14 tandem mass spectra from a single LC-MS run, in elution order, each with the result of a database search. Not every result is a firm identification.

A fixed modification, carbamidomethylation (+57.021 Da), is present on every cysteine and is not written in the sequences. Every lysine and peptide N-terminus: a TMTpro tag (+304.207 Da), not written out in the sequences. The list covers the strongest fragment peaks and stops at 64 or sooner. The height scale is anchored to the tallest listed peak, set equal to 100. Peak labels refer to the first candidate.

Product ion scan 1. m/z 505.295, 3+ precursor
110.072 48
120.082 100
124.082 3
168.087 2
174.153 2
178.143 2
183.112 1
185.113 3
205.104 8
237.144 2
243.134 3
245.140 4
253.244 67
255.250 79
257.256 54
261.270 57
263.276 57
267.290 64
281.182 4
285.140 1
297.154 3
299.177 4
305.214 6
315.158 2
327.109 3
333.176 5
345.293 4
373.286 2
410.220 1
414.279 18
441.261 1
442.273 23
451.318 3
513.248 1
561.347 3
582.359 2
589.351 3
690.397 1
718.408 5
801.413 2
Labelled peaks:
* 451.318 = y1+
* 582.359 = y2+
* 442.273 = b1+
* 410.220 = b4++
* 801.413 = b4-H2O+
* 414.279 = a1+
* 561.347 = a2+
* 690.397 = a3+
* 110.072 = imm(H)
* 120.082 = imm(F)
* 305.214 = whole tag
Match: HFETIMK - 75%

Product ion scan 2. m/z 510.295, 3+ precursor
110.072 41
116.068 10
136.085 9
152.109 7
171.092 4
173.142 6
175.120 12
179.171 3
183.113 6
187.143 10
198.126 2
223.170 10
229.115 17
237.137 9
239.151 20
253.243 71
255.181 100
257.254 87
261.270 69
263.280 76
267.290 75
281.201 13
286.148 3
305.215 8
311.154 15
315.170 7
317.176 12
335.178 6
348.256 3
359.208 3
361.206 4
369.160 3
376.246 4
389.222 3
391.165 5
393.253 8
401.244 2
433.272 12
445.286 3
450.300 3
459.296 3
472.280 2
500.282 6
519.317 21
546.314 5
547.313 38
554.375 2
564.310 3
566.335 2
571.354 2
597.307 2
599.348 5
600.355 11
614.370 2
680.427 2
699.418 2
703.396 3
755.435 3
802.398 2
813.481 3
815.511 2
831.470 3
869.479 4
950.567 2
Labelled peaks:
* 175.120 = y1+
* 286.148 = y2+
* 500.282 = y4+
* 599.348 = y5+
* 755.435 = y7+
* 869.479 = y9+
* 376.246 = b1+
* 433.272 = b2+
* 547.313 = b3+
* 831.470 = b7+
* 699.418 = b5-H2O+
* 348.256 = a1+
* 519.317 = a3+
* 305.215 = whole tag
Match: AGNLGGGVVTIE[-18.0106]R - 20% / AGNLGGGVVT[-18.0106]IER - 20%

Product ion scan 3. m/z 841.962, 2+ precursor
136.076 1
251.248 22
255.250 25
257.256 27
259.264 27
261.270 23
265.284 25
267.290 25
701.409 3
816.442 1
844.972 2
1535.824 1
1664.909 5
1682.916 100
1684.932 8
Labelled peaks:
* 701.409 = y3+
* 816.442 = y4+
* 1682.916 = p+
* 136.076 = imm(Y)
Match: YSVNVDYSK - 80%

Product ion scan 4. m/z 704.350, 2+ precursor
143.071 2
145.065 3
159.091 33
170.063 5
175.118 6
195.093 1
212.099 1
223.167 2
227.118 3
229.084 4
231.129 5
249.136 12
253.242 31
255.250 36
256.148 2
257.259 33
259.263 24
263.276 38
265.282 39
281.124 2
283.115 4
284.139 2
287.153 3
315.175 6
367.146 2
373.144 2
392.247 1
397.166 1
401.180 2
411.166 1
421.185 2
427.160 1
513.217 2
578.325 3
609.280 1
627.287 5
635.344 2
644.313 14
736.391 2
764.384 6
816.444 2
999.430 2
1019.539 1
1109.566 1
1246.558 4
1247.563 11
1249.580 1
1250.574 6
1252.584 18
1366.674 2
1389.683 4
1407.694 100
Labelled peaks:
* 175.118 = y1+
* 644.313 = y5+
* 392.247 = b1+
* 578.325 = b2+
* 635.344 = b3+
* 764.384 = b4+
* 627.287 = y5-NH3+
* 999.430 = y8-NH3+
* 736.391 = a4+
* 1407.694 = p+
* 159.091 = imm(W)
Match: SWGEPWGER - 70%

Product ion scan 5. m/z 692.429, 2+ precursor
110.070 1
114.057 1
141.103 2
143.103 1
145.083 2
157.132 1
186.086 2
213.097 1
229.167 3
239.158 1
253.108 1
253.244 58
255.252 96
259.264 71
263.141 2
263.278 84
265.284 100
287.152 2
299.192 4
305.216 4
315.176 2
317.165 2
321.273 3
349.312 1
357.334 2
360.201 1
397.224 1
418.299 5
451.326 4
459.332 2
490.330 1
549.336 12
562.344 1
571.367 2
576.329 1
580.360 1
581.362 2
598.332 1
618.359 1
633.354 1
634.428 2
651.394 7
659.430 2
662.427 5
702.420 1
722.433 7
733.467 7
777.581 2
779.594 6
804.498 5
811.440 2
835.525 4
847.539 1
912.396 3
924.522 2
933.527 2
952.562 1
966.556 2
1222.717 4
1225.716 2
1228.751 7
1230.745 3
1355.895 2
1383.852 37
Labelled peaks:
* 451.326 = y1+
* 580.360 = y2+
* 651.394 = y3+
* 722.433 = y4+
* 835.525 = y5+
* 966.556 = y6+
* 418.299 = b1+
* 549.336 = b2+
* 662.427 = b3+
* 733.467 = b4+
* 804.498 = b5+
* 933.527 = b6+
* 562.344 = y2-H2O+
* 634.428 = a3+
* 1383.852 = p+
* 305.216 = whole tag
Match: IMIAAEK - 80%

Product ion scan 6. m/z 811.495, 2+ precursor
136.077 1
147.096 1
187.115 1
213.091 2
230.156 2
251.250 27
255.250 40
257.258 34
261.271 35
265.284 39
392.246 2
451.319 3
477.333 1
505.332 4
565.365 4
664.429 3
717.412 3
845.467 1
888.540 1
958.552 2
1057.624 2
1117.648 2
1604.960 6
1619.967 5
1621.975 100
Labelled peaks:
* 451.319 = y1+
* 565.365 = y2+
* 664.429 = y3+
* 1117.648 = y7+
* 392.246 = b1+
* 505.332 = b2+
* 717.412 = b4+
* 845.467 = b5+
* 958.552 = b6+
* 1057.624 = b7+
* 888.540 = y5-NH3+
* 477.333 = a2+
* 1621.975 = p+
Match: SLPDQLVNK - 90%
Modifications: only the fixed ones
Molecular formula: C60[13C]14H126N14[15N]4O21
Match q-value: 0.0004

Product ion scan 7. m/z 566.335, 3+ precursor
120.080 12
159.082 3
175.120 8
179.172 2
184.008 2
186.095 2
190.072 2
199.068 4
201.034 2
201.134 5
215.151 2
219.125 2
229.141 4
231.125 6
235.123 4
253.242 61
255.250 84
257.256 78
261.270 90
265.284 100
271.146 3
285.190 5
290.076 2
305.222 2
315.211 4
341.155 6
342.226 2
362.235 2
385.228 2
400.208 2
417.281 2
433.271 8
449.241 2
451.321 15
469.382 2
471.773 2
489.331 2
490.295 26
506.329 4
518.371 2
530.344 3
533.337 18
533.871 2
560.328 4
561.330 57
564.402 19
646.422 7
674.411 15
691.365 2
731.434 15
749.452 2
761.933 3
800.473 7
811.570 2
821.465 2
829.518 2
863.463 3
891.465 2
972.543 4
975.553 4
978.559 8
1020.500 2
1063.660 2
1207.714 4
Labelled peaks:
* 451.321 = y1+
* 564.402 = y2+
* 362.235 = b1+
* 433.271 = b2+
* 490.295 = b3+
* 561.330 = b4+
* 674.411 = b5+
* 731.434 = b6+
* 891.465 = b7+
* 1020.500 = b8+
* 533.337 = a4+
* 646.422 = a5+
* 560.328 = p-H2O+++
Match: GAGAIGCELLK - 99%
Modifications: only the fixed ones
Molecular formula: C62[13C]14H131N15[15N]4O21S
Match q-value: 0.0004

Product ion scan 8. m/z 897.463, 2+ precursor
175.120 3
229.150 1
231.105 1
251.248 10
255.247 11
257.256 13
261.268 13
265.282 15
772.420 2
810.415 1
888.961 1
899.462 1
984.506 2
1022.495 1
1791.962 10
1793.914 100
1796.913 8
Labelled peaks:
* 175.120 = y1+
* 772.420 = y6+
* 984.506 = y8+
* 810.415 = b4+
* 1022.495 = b6+
* 888.961 = p-NH3++
* 1793.914 = p+
Match: TMCLPDLNEIQR - 85%
Modifications: only the fixed ones
Molecular formula: C69[13C]7H129N19[15N]2O24S2
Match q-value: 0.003

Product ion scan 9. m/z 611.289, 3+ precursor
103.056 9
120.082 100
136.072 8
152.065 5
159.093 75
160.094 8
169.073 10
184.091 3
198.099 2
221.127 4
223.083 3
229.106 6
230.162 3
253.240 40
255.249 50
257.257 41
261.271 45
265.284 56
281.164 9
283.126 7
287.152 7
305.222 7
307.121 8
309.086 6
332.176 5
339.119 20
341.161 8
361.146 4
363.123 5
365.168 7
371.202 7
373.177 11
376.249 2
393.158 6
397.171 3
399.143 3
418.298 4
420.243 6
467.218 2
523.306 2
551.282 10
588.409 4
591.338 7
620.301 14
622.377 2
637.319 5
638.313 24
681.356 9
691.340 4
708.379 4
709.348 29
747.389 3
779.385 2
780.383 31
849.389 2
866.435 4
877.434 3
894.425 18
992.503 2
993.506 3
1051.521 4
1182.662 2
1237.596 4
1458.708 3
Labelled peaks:
* 420.243 = b1+
* 551.282 = b2+
* 638.313 = b3+
* 709.348 = b4+
* 780.383 = b5+
* 894.425 = b6+
* 993.506 = b7+
* 620.301 = b3-H2O+
* 691.340 = b4-H2O+
* 681.356 = a4+
* 866.435 = a6+
* 120.082 = imm(F)
* 159.093 = imm(W)
Match: DMSAANVGWNGSTFA - 99%
Modifications: only the fixed ones
Molecular formula: C73[13C]7H119N19[15N]2O26S
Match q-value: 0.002

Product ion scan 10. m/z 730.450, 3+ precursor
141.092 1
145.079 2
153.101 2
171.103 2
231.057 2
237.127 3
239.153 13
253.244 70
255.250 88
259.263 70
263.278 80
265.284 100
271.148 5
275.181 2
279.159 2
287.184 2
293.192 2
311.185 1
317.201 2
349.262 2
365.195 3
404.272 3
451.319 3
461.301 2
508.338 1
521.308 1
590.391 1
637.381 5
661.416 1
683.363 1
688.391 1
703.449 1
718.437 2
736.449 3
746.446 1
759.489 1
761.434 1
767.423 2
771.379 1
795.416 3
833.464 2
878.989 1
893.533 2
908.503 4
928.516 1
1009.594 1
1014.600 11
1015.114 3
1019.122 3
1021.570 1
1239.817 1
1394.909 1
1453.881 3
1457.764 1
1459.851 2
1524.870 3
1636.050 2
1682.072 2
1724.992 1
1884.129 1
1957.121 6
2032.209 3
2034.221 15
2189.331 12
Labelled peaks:
* 451.319 = y1+
* 508.338 = y2+
* 637.381 = y3+
* 736.449 = y4+
* 1394.909 = y7+
* 893.533 = y10++
* 795.416 = b4+
* 908.503 = b5+
* 1021.570 = b6+
* 1453.881 = b7+
* 718.437 = y4-H2O+
* 767.423 = a4+
* 2189.331 = p+
Match: VDFELIKVEGK - 90%
Modifications: only the fixed ones
Molecular formula: C83[13C]21H172N16[15N]6O27
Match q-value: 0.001

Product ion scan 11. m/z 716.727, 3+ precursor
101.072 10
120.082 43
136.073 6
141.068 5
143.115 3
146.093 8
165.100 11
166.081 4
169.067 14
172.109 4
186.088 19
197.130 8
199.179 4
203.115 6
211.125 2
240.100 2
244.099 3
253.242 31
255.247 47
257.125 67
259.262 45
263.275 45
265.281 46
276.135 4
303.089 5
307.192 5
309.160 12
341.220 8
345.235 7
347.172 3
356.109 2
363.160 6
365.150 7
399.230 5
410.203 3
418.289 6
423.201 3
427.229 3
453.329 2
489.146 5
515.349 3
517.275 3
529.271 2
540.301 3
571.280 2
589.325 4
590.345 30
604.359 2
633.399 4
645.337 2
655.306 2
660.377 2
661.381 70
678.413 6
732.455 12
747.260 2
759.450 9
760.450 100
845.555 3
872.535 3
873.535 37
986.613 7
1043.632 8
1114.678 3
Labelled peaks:
* 590.345 = b3+
* 661.381 = b4+
* 760.450 = b5+
* 873.535 = b6+
* 986.613 = b7+
* 1043.632 = b8+
* 1114.678 = b9+
* 732.455 = a5+
* 186.088 = GAG internal
* 257.125 = AGQ internal
* 347.172 = FQA internal
* 517.275 = QLFQ internal
* 101.072 = imm(Q)
* 120.082 = imm(F)
Match: LGDAVILGAGQLFQAQQD - 75%

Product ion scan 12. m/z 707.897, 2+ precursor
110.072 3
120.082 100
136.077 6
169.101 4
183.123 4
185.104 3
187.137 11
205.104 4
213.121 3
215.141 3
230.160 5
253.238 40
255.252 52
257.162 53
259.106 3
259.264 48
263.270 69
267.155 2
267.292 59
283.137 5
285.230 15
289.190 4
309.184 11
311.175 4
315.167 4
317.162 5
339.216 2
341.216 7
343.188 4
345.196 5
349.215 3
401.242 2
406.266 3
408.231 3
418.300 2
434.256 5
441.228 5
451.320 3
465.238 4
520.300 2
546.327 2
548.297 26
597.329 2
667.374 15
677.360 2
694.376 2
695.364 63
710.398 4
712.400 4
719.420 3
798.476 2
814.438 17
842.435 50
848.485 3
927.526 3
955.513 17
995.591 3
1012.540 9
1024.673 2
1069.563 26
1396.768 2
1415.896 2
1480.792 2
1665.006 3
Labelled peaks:
* 434.256 = b1+
* 548.297 = b2+
* 695.364 = b3+
* 842.435 = b4+
* 955.513 = b5+
* 1012.540 = b6+
* 1069.563 = b7+
* 215.141 = y2-H2O+
* 677.360 = b3-H2O+
* 406.266 = a1+
* 520.300 = a2+
* 667.374 = a3+
* 814.438 = a4+
* 927.526 = a5+
* 341.216 = LGGI internal
* 120.082 = imm(F)
Match: ENFFLGGITL - 99%
Modifications: only the fixed ones
Molecular formula: C61[13C]7H104N12[15N]2O18
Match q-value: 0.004

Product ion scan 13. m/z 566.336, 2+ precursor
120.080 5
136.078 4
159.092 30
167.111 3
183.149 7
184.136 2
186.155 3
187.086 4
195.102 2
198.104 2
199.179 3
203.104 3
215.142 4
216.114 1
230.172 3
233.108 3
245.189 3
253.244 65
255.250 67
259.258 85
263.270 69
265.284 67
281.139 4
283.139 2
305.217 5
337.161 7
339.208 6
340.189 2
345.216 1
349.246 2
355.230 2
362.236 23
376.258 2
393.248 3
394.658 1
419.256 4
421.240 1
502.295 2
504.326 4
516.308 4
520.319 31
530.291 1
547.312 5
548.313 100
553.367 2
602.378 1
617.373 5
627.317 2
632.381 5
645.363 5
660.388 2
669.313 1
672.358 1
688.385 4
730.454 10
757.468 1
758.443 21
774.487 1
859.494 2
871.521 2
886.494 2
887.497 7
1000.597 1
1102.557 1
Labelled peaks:
* 245.189 = y2+
* 362.236 = b1+
* 548.313 = b2+
* 645.363 = b3+
* 758.443 = b4+
* 887.497 = b5+
* 1000.597 = b6+
* 520.319 = a2+
* 617.373 = a3+
* 730.454 = a4+
* 859.494 = a5+
* 340.189 = PLE internal
* 159.092 = imm(W)
* 305.217 = whole tag
Match: GWPLELL - 85% / GWPLELI - 5%
Modifications: only the fixed ones
Molecular formula: C49[13C]7H87N9[15N]2O13
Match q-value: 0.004

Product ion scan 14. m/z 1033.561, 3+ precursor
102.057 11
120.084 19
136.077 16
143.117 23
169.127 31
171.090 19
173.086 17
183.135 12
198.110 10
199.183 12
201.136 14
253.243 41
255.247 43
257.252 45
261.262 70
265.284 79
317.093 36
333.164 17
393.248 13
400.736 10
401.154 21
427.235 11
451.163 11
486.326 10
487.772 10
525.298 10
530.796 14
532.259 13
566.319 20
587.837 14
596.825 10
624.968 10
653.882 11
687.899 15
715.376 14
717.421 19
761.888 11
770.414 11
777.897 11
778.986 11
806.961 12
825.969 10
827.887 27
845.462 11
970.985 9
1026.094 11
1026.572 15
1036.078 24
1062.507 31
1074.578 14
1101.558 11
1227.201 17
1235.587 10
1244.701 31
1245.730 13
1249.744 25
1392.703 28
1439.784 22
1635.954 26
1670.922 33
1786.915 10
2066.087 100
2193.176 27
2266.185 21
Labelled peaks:
* 717.421 = b4+
* 1244.701 = b9+
* 1670.922 = b13+
* 2266.185 = b19-H2O+
Match: AQNVTLEAILQNATSDNPVVQLSAVQA - 55%

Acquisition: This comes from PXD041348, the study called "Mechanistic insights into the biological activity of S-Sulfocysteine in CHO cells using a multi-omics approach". The specimen is from Cricetulus griseus. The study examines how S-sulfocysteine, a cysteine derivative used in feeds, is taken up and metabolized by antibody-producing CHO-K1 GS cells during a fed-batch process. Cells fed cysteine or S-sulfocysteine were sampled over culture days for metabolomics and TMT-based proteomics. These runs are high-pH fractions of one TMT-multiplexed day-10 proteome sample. Experimental condition: run type: fraction series; strain: CHO-K1 GS; material: cells; extract: tryptic peptides, high pH reversed-phase fraction; fraction: fraction 3. Proteolysis was carried out with trypsin. Spectra from timsTOF Pro.